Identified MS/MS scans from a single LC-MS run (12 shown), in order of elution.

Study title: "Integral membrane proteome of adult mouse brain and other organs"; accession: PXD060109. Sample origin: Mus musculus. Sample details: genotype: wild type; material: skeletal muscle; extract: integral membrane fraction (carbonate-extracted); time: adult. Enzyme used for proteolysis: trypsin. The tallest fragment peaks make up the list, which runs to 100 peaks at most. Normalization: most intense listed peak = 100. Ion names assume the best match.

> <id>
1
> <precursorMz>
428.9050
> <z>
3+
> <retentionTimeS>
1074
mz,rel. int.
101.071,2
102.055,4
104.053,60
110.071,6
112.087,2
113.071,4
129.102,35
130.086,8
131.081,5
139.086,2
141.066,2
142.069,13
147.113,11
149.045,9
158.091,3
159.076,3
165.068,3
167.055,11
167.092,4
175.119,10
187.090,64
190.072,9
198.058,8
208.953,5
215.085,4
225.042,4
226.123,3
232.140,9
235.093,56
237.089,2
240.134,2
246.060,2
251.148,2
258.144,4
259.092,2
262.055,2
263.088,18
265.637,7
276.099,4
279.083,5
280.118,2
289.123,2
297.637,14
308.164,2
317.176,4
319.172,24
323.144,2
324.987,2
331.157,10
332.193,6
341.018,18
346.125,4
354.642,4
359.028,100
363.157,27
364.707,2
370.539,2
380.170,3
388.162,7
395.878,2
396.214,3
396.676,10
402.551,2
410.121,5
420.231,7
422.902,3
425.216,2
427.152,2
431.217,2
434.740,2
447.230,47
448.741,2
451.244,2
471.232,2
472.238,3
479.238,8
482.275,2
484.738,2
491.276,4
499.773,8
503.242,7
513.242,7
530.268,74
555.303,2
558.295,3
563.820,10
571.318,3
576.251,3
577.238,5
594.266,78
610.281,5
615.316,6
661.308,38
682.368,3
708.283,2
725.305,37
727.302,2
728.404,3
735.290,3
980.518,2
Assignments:
- 102.06: imm(E)
- 112.09: imm(R-NH3)
- 129.10: y1-H2O
- 130.09: y1-NH3
- 131.08: a2
- 141.07: b2-H2O
- 147.11: y1
- 159.08: b2
- 258.14: y2-H2O
- 319.17: b6-NH3(2+)
- 422.90: precursor-H2O(3+)
- 448.74: b9(2+)
- 499.77: y9(2+)
- 555.30: y10-NH3(2+)
- 563.82: y10(2+)
- 980.52: y9-H2O
Possible peptides: {"GTKNRPGNALEK": "90%"}
Formula: C53H93N19O18; Share of listed intensity explained: 12%; From protein: Cytochrome b-c1 complex subunit 1, mitochondrial (Uqcrc1, Q9CZ13); Position in protein: 100-111; Neutral mass: 1283.693 Da
Looks chimeric with: MMM[Oxidation]QSGR, 2+, precursor 428.68. Ions: y1 175.12, y2 232.14, b2 263.09, b3 410.12, y4 447.23, y5 594.27, y6 725.31

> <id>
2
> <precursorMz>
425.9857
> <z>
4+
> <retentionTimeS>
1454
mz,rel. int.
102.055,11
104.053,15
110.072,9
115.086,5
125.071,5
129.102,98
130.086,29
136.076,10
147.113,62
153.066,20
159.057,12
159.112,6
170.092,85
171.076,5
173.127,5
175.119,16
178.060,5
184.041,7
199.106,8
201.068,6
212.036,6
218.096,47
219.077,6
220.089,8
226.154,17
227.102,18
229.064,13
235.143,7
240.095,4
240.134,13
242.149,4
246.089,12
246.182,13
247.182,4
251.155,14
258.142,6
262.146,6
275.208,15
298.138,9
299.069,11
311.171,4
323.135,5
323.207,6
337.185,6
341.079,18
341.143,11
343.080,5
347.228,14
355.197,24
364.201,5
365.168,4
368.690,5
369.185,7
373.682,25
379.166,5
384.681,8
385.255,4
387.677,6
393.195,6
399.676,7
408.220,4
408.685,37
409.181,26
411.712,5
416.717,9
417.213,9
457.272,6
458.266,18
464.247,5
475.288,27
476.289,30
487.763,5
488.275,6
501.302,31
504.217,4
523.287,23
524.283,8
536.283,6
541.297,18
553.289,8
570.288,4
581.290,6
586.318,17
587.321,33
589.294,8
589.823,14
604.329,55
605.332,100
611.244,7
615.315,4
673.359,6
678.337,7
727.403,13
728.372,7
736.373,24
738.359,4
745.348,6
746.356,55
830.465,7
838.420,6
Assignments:
- 102.06: imm(E)
- 129.10: y1-H2O
- 130.09: y1-NH3
- 147.11: y1
- 226.15: b2
- 242.15: y4-H2O(2+)
- 251.16: y4(2+)
- 262.15: b5(2+)
- 275.21: y2
- 337.19: b3-H2O
- 355.20: b3
- 364.20: y6(2+)
- 408.22: b4-H2O
- 487.76: b9(2+)
- 501.30: y4
- 523.29: b5
- 541.30: y9(2+)
- 589.82: y10(2+)
- 727.40: y6
- 838.42: y7-H2O
Possible peptides: {"KPEAPPPKEPEPEKK": "99%"}
Formula: C77H125N19O24; Share of listed intensity explained: 27%; From protein: Titin (Ttn, E9Q8N1); Position in protein: 10901-10915; Neutral mass: 1699.914 Da

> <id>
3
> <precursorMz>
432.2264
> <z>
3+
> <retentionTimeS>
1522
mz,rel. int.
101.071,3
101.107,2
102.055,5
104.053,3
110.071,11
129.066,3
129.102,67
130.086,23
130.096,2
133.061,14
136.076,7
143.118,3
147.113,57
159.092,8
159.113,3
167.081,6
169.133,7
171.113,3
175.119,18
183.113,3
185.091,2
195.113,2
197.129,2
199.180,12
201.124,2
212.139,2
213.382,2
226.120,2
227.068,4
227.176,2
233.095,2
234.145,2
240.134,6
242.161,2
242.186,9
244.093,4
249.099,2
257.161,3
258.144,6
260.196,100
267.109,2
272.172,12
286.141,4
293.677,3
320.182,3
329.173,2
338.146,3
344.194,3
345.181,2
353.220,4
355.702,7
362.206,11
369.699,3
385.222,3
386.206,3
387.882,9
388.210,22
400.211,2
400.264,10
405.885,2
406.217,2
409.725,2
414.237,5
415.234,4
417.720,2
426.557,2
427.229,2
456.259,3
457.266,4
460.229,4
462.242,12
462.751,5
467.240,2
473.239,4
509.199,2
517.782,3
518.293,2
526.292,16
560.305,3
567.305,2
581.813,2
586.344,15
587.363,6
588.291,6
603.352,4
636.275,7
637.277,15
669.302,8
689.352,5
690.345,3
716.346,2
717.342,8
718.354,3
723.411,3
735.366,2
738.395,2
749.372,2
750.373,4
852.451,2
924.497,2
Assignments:
- 101.07: imm(Q)
- 101.11: imm(K)
- 102.06: imm(E)
- 110.07: imm(H)
- 159.09: imm(W)
- 175.12: y1
- 227.07: b2-NH3
- 244.09: b2
- 272.17: y2
- 293.68: y4(2+)
- 344.19: a3
- 362.21: y5(2+)
- 400.26: y3
- 417.72: y6-H2O(2+)
- 426.56: precursor-NH3(3+)
- 462.24: y7(2+)
- 517.78: y8-NH3(2+)
- 526.29: y8(2+)
- 581.81: y9-NH3(2+)
- 586.34: y4
- 723.41: y5
- 852.45: y6
Possible peptides: {"DQKAEHWKPR": "99%"}
Formula: C57H87N19O16; Share of listed intensity explained: 21%; From protein: Pre-B-cell leukemia transcription factor-interacting protein 1 (Pbxip1, Q3TVI8); Position in protein: 485-494; Neutral mass: 1293.657 Da

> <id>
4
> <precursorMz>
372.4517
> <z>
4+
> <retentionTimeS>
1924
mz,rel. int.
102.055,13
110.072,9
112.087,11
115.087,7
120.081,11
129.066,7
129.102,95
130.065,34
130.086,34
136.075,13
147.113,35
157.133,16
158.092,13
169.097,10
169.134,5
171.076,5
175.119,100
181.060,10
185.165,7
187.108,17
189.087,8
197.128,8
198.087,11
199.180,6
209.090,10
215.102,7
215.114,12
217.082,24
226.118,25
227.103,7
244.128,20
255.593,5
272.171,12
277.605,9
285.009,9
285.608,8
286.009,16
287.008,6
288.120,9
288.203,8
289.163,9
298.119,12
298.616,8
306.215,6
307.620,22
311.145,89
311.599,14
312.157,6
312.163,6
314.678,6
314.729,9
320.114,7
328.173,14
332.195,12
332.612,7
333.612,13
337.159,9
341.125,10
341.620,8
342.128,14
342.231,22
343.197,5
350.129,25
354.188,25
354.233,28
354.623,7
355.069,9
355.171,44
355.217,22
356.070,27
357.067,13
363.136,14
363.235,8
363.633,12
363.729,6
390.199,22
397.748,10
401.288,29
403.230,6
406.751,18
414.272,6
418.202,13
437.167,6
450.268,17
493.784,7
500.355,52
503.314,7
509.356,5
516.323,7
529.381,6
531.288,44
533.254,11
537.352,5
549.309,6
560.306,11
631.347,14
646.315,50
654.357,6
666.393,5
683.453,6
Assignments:
- 102.06: imm(E)
- 112.09: imm(R-NH3)
- 129.10: y1-H2O
- 130.09: y1-NH3
- 147.11: y1
- 226.12: b2-H2O
- 227.10: b2-NH3
- 244.13: b2
- 342.23: y6(2+)
- 397.75: y7-H2O(2+)
- 406.75: y7(2+)
- 414.27: y4
- 450.27: y8(2+)
- 493.78: y9(2+)
- 683.45: y6
Possible peptides: {"KDEQSSELRPAVK": "90%"}
Formula: C62H107N19O23; Share of listed intensity explained: 20%; From protein: Myelin protein P0 (Mpz, A0A5F8MPM4); Position in protein: 279-291; Neutral mass: 1485.778 Da

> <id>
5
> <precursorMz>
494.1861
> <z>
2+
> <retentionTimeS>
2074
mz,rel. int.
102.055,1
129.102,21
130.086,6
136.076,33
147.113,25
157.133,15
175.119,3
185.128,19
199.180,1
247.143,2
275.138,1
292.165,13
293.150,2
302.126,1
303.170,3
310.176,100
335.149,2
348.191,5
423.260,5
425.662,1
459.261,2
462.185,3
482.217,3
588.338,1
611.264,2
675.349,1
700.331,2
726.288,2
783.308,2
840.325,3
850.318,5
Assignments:
- 102.06: imm(E)
- 175.12: y1
- 335.15: y2
- 462.19: precursor-CH4SO(2+)
- 482.22: y3
- 611.26: y4
- 726.29: y5
- 783.31: y6
- 840.33: y7
Possible peptides: {"M[Oxidation]GGDEFC[Carbamidomethyl]R": "90%"}
Formula: C38H58N12O15S2; Share of listed intensity explained: 7%; From protein: Atlastin-2 (Atl2, Q6PA06); Position in protein: 435-442; Neutral mass: 986.358 Da

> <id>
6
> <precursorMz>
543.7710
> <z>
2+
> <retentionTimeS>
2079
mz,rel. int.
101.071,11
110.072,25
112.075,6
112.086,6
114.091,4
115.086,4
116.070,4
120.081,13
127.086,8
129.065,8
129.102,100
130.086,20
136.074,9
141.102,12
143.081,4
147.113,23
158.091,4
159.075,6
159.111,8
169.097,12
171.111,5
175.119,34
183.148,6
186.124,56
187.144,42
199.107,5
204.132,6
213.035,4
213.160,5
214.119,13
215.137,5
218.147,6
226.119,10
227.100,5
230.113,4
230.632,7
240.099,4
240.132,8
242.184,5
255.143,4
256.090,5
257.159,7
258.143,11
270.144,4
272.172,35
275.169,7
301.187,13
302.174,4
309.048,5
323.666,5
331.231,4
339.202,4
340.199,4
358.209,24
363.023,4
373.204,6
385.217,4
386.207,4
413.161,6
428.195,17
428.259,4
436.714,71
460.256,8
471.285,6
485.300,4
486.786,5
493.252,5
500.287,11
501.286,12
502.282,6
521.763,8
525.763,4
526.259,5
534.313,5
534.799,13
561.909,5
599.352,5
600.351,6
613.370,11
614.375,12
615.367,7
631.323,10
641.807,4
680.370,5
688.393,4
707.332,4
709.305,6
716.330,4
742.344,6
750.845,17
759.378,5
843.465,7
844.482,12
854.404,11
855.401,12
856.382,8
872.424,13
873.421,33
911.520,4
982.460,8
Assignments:
- 101.07: imm(Q)
- 129.10: y1-H2O
- 130.09: y1-NH3
- 147.11: y1
- 186.12: a2
- 204.13: y2
- 214.12: b2
- 301.19: y3
- 340.20: y4-H2O
- 358.21: y4
- 428.20: int(C[Carbamidomethyl]LGP)
- 471.29: y5
- 631.32: y6
- 742.34: y7-NH3
- 759.38: y7
- 856.38: y8-NH3
- 873.42: y8
Possible peptides: {"NVNQC[Carbamidomethyl]LGPGK": "99%"}
Formula: C44H75N15O15S; Share of listed intensity explained: 33%; From protein: Very low-density lipoprotein receptor (Vldlr, P98156); Position in protein: 314-323; Neutral mass: 1085.527 Da

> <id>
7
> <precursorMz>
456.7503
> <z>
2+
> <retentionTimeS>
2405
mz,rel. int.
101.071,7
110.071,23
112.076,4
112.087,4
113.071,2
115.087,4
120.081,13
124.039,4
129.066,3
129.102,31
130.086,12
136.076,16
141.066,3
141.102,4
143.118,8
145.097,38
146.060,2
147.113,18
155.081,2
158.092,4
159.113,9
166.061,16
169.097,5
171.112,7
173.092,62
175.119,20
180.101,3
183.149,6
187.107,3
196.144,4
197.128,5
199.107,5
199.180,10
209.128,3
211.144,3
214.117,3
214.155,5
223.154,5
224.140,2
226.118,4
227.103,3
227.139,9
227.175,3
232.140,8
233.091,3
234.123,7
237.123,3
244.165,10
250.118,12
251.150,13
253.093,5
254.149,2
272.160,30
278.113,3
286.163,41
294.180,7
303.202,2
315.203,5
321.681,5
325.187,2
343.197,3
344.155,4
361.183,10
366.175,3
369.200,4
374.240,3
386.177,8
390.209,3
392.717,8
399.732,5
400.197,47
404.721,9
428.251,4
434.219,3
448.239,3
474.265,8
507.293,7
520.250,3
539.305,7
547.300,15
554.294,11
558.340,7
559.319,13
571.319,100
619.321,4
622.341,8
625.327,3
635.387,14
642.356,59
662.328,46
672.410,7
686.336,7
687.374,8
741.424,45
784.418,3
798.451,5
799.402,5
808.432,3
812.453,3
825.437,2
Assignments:
- 120.08: imm(F)
- 129.10: y1-H2O
- 130.09: y1-NH3
- 136.08: imm(Y)
- 147.11: y1
- 250.12: a2
- 254.15: y4(2+)
- 278.11: b2
- 294.18: y2
- 399.73: y6(2+)
- 448.24: precursor-NH3(2+)
- 507.29: y4
- 520.25: b4
- 619.32: b5
- 635.39: y5
- 798.45: y6
Possible peptides: {"NYKNVFK": "90%"}
Formula: C43H65N11O11; Share of listed intensity explained: 15%; From protein: Calsequestrin-1 (Casq1, O09165); Position in protein: 56-62; Neutral mass: 911.486 Da

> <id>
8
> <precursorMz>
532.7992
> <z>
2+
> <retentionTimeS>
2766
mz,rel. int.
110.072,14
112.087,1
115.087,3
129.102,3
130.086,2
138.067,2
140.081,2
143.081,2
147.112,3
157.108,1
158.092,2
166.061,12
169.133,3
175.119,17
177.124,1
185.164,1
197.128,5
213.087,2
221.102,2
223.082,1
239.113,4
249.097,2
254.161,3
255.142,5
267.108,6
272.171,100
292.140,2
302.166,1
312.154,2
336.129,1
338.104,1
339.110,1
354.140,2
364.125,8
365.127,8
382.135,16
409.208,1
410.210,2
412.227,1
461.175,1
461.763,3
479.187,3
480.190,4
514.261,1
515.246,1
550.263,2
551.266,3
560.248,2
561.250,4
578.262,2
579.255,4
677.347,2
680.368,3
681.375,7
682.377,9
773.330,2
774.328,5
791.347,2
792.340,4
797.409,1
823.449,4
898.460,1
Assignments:
- 115.09: a2
- 129.10: y1-H2O
- 130.09: y1-NH3
- 143.08: b2
- 147.11: y1
- 410.21: b8(2+)
- 412.23: y7(2+)
- 461.76: y8(2+)
- 823.45: y7
Possible peptides: {"AAVGNKMFVK": "90%"}
Formula: C48H81N13O12S; Share of listed intensity explained: 7%; From protein: Sarcoplasmic/endoplasmic reticulum calcium ATPase 1 (Atp2a1, Q8R429); Position in protein: 506-515; Neutral mass: 1063.584 Da

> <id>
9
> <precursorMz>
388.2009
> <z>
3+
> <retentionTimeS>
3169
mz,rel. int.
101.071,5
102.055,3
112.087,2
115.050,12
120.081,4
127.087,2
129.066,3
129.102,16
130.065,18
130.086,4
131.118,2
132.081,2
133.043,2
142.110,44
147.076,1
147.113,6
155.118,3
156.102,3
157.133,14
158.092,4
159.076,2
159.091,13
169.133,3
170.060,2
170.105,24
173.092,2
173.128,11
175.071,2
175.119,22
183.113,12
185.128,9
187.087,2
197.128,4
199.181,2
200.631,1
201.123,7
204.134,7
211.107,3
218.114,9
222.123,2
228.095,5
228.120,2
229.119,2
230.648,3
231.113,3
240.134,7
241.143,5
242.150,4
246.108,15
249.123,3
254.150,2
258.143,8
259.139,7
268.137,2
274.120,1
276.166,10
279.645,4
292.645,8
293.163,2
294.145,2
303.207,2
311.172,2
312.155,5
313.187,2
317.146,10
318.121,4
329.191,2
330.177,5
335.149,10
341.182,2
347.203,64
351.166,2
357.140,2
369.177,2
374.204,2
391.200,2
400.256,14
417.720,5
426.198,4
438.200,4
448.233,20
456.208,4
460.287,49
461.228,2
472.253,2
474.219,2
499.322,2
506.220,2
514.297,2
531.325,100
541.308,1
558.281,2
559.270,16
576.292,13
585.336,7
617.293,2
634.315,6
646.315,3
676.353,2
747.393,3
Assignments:
- 101.07: imm(Q)
- 102.06: a1
- 112.09: imm(R-NH3)
- 133.04: imm(C(cam))
- 158.09: y1-NH3
- 175.12: y1
- 201.12: a2
- 211.11: b2-H2O
- 229.12: b2
- 312.16: b3-H2O
- 318.12: y2-NH3
- 335.15: y2
- 369.18: b4-H2O
- 448.23: y3
- 456.21: b5-H2O
- 474.22: b5
- 558.28: y4-H2O
- 559.27: y4-NH3
- 576.29: y4
Possible peptides: {"EVTGSIQLC[Carbamidomethyl]R": "99%"}
Formula: C47H83N15O17S; Share of listed intensity explained: 17%; From protein: Sarcoplasmic/endoplasmic reticulum calcium ATPase 1 (Atp2a1, Q8R429); Position in protein: 606-615; Neutral mass: 1161.581 Da

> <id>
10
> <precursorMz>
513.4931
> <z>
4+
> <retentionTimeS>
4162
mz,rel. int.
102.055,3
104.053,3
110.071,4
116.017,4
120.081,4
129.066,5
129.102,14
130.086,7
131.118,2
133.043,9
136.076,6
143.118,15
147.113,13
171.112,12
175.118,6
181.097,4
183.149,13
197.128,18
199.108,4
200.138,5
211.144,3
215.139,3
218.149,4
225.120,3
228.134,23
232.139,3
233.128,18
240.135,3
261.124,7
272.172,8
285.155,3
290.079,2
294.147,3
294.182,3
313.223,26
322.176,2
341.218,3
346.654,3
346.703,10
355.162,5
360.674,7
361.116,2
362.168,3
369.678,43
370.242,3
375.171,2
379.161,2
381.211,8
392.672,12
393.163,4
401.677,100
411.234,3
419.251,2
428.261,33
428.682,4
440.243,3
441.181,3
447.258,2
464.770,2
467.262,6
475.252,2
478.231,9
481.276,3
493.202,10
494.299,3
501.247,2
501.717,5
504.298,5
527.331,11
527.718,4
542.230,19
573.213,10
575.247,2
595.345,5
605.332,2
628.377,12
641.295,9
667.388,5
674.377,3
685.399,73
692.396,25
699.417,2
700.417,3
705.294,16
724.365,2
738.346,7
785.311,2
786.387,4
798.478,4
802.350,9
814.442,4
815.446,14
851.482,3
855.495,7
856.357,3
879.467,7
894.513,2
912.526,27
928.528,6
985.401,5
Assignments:
- 102.06: imm(E)
- 104.05: imm(M)
- 110.07: imm(H)
- 129.10: y1-H2O
- 130.09: y1-NH3
- 133.04: imm(C(cam))
- 136.08: imm(Y)
- 147.11: y1
- 200.14: y2-H2O
- 218.15: y2
- 346.70: y6(2+)
- 381.21: y3
- 393.16: b6(2+)
- 428.68: b7(2+)
- 493.20: b8(2+)
- 494.30: y4
- 573.21: b9(2+)
- 595.35: y5
- 674.38: y6-H2O
- 692.40: y6
- 785.31: b6
- 856.36: b7
- 985.40: b8
Possible peptides: {"KHNNC[Carbamidomethyl]MAEC[Carbamidomethyl]LTPTIYAK": "90%"}
Formula: C86H139N25O27S3; Share of listed intensity explained: 18%; From protein: Creatine kinase S-type, mitochondrial (Ckmt2, Q6P8J7); Position in protein: 59-75; Neutral mass: 2049.943 Da

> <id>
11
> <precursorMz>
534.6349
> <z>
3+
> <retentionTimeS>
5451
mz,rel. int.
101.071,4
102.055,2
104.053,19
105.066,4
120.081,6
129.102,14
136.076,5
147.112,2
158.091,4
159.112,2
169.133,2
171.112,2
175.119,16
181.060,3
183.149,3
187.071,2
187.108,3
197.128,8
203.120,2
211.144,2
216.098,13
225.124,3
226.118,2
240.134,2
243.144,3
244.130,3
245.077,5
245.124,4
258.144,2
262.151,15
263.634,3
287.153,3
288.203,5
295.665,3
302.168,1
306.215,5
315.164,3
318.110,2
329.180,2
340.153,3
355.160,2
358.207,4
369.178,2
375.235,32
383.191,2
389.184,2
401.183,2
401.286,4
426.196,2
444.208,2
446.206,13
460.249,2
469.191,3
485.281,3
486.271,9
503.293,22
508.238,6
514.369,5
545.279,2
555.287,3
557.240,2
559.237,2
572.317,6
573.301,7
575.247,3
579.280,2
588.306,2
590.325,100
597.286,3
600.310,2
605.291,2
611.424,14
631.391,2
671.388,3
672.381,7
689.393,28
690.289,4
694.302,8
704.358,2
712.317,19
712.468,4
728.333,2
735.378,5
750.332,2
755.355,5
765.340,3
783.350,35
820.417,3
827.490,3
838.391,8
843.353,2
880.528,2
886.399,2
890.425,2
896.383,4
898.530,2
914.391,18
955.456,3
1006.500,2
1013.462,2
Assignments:
- 136.08: imm(Y)
- 158.09: y1-NH3
- 175.12: y1
- 226.12: b2-H2O
- 244.13: b2
- 288.20: y2
- 306.22: y5(2+)
- 389.18: b3-H2O
- 401.29: y3
- 508.24: b4
- 514.37: y4
- 605.29: b5
- 611.42: y5
- 704.36: b6
- 712.47: y6
- 827.49: y7
- 880.53: y8-H2O
- 890.43: b8
- 898.53: y8
Possible peptides: {"DKYTPVADTPILIR": "90%"}
Formula: C73H120N18O22; Share of listed intensity explained: 14%; From protein: Nebulin (Neb, A0A571BF58); Position in protein: 5964-5977; Neutral mass: 1600.883 Da

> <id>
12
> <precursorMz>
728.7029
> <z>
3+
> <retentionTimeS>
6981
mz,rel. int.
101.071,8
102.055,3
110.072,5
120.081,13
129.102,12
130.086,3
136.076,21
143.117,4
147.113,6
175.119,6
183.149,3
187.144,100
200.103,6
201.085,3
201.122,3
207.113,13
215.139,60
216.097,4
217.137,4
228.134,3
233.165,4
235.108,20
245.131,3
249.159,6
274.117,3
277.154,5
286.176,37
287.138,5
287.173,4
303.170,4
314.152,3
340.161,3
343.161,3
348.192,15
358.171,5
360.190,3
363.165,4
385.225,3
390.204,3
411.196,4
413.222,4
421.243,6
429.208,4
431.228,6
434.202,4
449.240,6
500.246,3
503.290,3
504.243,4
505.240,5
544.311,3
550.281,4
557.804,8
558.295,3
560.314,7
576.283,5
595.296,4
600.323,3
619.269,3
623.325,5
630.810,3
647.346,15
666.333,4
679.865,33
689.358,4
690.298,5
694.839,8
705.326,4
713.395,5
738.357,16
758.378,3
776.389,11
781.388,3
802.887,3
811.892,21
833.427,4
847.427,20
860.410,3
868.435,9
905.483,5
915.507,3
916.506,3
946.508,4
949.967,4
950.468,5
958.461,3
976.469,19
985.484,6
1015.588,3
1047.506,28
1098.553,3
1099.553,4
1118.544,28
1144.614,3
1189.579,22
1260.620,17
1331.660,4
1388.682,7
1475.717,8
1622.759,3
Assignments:
- 102.06: imm(E)
- 120.08: imm(F)
- 129.10: y1-H2O
- 130.09: y1-NH3
- 136.08: imm(Y)
- 147.11: y1
- 187.14: a2
- 200.10: int(GAA)
- 201.09: int(AE)
- 207.11: int(AY-CO)
- 215.14: b2
- 216.10: int(SGA)
- 235.11: int(AY)
- 249.16: int(YL-CO)
- 277.15: int(YL)
- 286.18: b3
- 343.16: int(AAAE)
- 348.19: int(LAY)
- 363.17: int(FSGA)
- 421.24: a4
- 431.23: b4-H2O
- 449.24: b4
- 503.29: y6
- 544.31: b5-H2O
- 560.31: y7
- 595.30: y14(2+)
- 630.81: y15(2+)
- 647.35: y8
- 666.33: y16(2+)
- 694.84: y17(2+)
- 738.36: y18(2+)
- 758.38: y9-H2O
- 776.39: y9
- 802.89: y19-H2O(2+)
- 811.89: y19(2+)
- 847.43: y10
- 868.44: y20(2+)
- 949.97: y21(2+)
- 950.47: y21(2+)+i
- 958.46: y11-H2O
- 976.47: y11
- 985.48: y22(2+)
- 1047.51: y12
- 1118.54: y13
- 1189.58: y14
- 1260.62: y15
- 1331.66: y16
- 1388.68: y17
- 1475.72: y18
Possible peptides: {"TLAYLFSGAAAAAEAESGGGGGKK": "99%"}
Formula: C95H150N26O33; Share of listed intensity explained: 74%; From protein: Myosin-1 (Myh1, Q5SX40); Position in protein: 619-642; Neutral mass: 2183.087 Da